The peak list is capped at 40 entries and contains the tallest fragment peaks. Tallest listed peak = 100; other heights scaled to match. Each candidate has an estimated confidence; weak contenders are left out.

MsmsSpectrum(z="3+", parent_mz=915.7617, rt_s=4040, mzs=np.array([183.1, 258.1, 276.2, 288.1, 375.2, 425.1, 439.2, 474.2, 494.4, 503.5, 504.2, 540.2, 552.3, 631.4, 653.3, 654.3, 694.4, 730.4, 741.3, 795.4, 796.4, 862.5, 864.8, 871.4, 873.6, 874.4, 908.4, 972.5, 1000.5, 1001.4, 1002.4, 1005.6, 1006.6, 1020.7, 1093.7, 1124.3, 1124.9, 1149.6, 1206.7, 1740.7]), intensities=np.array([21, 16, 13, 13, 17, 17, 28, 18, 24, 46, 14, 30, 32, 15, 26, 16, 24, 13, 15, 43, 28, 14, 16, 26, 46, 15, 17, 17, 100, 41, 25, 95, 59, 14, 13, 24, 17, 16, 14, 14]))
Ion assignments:
- y2 +EK, 276.2
- y3 +V, 375.2
- y4 +V, 474.2
- y6 +GY, 694.4
- y7 +T, 795.4
- y8 +L, 908.4
- y9 +P, 1005.6
- y9(2+), 503.5
- y11 +GS, 1149.6
- y12 +G, 1206.7
- y17(2+), 873.6
- b4, 439.2
- b5 +L, 552.3
- b6 +T, 653.3
- b7 +W(+31.99), 871.4
- b8 +E, 1000.5
- b16, 1740.7
- y2-H2O, 258.1
- b9-H2O(2+), 540.2
- a8, 972.5
- y7+i, 796.4
- b8+i, 1001.4
- y9+i, 1006.6
Candidate: DSVHLTW(+31.99)EPPDDDGGSPLTGYVVEK (confidence 90%)
Elemental formula: C120H177N29O45
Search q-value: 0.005
Species: Homo sapiens
Order taken from the database: D1-H4, P9-D13, G15-S16, G20-Y21, E24-K25

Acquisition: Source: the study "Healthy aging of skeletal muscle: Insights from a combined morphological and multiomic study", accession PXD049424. organism=Homo sapiens. Sample details: material: skeletal muscle biopsy; clinical group: healthy (no neuromuscular disorder); extract: whole tissue protein lysate, tryptic digest. Cleavage enzyme: trypsin. Fragment spectra were generated by HCD and measured on Orbitrap Fusion Lumos. Fragment masses are of low resolution, good to about 0.5 m/z.